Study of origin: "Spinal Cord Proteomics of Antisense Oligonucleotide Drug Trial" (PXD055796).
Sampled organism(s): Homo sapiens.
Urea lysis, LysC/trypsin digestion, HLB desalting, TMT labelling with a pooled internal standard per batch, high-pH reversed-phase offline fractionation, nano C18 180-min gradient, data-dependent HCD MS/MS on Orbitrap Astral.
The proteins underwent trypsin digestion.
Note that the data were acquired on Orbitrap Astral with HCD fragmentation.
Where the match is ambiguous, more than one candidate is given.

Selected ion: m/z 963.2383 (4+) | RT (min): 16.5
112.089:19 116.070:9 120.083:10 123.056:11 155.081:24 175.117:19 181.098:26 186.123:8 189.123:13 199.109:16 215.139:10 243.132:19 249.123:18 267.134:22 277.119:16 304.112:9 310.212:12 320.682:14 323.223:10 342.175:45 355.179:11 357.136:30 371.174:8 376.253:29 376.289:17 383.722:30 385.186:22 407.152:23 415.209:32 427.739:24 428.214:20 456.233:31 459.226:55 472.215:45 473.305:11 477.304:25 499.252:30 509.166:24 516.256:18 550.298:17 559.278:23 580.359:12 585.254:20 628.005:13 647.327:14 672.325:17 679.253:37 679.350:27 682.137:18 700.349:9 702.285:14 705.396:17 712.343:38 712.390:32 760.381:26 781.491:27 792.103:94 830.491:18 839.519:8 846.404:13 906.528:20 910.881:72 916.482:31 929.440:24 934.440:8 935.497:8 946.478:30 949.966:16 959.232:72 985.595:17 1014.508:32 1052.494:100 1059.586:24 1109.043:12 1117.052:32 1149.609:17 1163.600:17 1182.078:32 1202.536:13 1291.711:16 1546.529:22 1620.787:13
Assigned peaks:
ion	m/z
y1	175.117
y6	760.381
y7	946.478
y19^2	1117.052
b1	376.253
b2	477.304
b7	1014.508
y5-17	672.325
y7-17	929.440
imm F	120.083
Sequences that fit:
1) (tmtpro)-ATYATSDFTLLELNNAANPAFNLFWAGWDRR (60%)